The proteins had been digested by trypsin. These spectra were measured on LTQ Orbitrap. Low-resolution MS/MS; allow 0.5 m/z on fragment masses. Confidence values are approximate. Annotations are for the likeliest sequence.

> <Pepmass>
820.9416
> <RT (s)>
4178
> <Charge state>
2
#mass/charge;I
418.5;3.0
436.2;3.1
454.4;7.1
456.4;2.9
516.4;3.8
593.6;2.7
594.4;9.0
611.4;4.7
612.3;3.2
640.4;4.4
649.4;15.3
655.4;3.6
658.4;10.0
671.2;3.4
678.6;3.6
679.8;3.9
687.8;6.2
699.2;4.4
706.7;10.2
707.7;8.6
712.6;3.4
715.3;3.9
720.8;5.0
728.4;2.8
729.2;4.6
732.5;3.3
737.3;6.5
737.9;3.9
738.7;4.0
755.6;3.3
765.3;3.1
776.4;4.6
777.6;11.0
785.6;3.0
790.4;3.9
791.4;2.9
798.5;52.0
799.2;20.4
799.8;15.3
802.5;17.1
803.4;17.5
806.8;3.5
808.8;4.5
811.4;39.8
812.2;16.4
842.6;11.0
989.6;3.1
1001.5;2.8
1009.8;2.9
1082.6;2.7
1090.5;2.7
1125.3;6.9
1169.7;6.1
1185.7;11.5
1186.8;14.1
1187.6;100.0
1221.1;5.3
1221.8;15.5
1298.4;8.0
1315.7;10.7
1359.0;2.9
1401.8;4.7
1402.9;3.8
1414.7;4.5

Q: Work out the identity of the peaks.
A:
m/z 436.2: b4-H2O
m/z 454.4: b4
m/z 594.4: y10(2+)
m/z 640.4: y5
m/z 649.4: y11-H2O(2+)
m/z 658.4: y11(2+)
m/z 811.4: precursor-H2O(2+)
m/z 842.6: y7
m/z 989.6: y8
m/z 1001.5: b9
m/z 1090.5: y9
m/z 1169.7: y10-H2O
m/z 1187.6: y10
m/z 1315.7: y11
m/z 1414.7: y12

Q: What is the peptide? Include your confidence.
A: ILVQPTFSDTWATR(+6.02) [99%]